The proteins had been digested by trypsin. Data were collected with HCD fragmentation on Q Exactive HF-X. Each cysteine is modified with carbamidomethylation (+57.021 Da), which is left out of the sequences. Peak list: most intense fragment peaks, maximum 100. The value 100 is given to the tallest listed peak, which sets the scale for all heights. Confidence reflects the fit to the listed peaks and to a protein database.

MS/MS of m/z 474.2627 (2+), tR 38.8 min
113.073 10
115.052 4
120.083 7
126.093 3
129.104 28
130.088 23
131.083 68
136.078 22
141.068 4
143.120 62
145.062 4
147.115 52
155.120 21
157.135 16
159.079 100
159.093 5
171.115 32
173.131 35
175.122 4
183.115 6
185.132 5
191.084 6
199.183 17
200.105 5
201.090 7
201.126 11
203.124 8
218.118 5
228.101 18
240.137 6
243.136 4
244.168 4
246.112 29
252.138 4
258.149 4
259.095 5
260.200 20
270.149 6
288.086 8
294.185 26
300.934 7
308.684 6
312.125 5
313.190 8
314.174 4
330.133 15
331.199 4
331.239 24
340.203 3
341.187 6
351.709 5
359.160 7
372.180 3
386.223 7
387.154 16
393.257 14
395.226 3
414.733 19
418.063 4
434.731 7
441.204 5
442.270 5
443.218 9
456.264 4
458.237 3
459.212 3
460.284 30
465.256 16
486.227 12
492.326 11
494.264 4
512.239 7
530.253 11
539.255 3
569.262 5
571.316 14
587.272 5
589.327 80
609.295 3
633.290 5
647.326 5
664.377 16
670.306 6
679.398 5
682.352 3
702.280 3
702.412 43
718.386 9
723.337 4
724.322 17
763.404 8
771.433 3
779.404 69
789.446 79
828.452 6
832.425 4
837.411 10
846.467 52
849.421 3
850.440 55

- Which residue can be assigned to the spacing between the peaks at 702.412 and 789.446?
  Between the peaks lies a gap of 87.034, matching serine (S), for which the residue mass is 87.032.

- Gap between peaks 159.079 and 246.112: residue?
  Difference 87.033, in line with serine (S) (residue mass 87.032).

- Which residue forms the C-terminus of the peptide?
  Residue: lysine (K).

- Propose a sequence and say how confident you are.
  TGSLEEALK, probability 99%

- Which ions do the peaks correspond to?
  b2 at 159.079, y5 at 589.327, y7 at 789.446, a2 at 131.083, y1 at 147.115, y8 at 846.467, y6 at 702.412, SL-CO internal at 173.131, y4 at 460.284, b3 at 246.112, y1-H2O at 129.104, y3 at 331.239, y1-NH3 at 130.088, y2 at 260.200, y8-H2O++ at 414.733, b3-H2O at 228.101, AL-CO internal at 157.135, precursor-H2O++ at 465.256, EEA internal at 330.133, y5-H2O at 571.316, SL internal at 201.126, LEEA internal at 443.218, y7-H2O++ at 386.223, EA internal at 201.090, GSL-H2O internal at 240.137, b4-H2O at 341.187, y8-H2O at 828.452, SL-H2O internal at 183.115, b7-H2O at 670.306, y4-H2O at 442.270, a3 at 218.118, AL internal at 185.132, EE internal at 259.095, EEA-H2O internal at 312.125, y6++ at 351.709, GSL internal at 258.149, GS internal at 145.062, LE internal at 243.136, b2-H2O at 141.068, EAL internal at 314.174, y7++ at 395.226, SLEE internal at 459.212, LEE internal at 372.180, y7-H2O at 771.433